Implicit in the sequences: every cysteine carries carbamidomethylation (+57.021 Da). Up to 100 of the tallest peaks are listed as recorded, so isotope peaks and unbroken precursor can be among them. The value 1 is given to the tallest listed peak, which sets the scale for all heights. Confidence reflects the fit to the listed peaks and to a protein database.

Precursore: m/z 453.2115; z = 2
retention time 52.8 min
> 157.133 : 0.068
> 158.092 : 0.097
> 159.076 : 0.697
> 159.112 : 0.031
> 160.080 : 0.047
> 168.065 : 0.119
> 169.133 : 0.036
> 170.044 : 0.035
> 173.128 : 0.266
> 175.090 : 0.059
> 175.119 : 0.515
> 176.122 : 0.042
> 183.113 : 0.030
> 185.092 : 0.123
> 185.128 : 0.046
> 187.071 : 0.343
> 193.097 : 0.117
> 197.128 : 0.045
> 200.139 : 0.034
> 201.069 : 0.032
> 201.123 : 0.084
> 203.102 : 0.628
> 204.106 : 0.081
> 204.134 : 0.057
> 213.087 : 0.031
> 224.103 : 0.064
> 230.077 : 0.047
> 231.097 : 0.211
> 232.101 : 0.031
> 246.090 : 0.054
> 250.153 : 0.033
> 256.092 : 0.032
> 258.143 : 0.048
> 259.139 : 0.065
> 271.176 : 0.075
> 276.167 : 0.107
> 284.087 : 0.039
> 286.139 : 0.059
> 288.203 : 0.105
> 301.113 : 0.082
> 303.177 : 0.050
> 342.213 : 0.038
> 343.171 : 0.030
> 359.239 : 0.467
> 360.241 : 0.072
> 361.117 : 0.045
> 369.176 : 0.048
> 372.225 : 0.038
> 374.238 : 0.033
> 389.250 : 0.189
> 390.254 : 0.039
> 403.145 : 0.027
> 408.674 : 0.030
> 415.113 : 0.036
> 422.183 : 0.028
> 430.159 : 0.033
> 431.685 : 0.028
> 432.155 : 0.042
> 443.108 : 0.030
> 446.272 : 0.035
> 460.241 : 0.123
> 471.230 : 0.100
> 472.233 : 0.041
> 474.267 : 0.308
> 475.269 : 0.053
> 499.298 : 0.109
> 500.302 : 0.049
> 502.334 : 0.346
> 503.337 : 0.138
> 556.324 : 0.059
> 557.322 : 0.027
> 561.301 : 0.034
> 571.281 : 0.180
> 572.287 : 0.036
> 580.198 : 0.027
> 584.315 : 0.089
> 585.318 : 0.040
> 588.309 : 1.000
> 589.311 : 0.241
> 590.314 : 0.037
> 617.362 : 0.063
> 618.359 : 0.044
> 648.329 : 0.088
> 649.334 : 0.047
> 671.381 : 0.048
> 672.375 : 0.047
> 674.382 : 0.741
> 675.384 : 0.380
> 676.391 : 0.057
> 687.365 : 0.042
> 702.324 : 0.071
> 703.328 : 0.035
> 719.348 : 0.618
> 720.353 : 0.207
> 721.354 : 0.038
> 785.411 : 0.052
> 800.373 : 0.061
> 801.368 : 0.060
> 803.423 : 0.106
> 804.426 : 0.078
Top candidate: DAMNDALR (0.99)
Mods: none; Elemental formula: C35H60N12O14S; Precursor error: +1.3 ppm; Backbone bonds with an ion: 6 of 7; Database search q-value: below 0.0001; Protein's organism: Ruegeria pomeroyi; Observed mass: 904.408 Da; Order not fixed by the main ion series: D1-A2
What each peak is: 175.119 (y1); 288.203 (y2); 359.239 (y3); 474.267 (y4); 588.309 (y5); 719.348 (y6); 187.071 (b2); 432.155 (b4); 158.092 (y1-NH3); 271.176 (y2-NH3); 342.213 (y3-NH3); 571.281 (y5-NH3); 702.324 (y6-NH3); 159.076 (a2); 157.133 (int. AL-CO); 185.128 (int. AL); 230.077 (int. ND); 246.090 (int. MN); 301.113 (int. NDA); 361.117 (int. MND); 160.080 (a2 isotope); 176.122 (y1 isotope); 360.241 (y3 isotope); 475.269 (y4 isotope); 572.287 (y5-NH3 isotope); 589.311 (y5 isotope); 590.314 (y5 2nd isotope); 703.328 (y6-NH3 isotope); 720.353 (y6 isotope); 721.354 (y6 2nd isotope)
Further peaks fit a co-eluting peptide: TEGDILTR, 2+, precursor 452.74. Ions: 231.097 (b2); 276.167 (y2); 389.250 (y3); 403.145 (b4); 502.334 (y4); 617.362 (y5); 674.382 (y6); 803.423 (y7)

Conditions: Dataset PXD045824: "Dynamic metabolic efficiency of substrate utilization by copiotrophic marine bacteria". The study's record names Alteromonas macleodii and Ruegeria pomeroyi DSS-3. Conditions of this sample: strain: DSS-3; material: cells; medium: acetate. Peptides were generated by digestion with trypsin. Instrument: Orbitrap Fusion.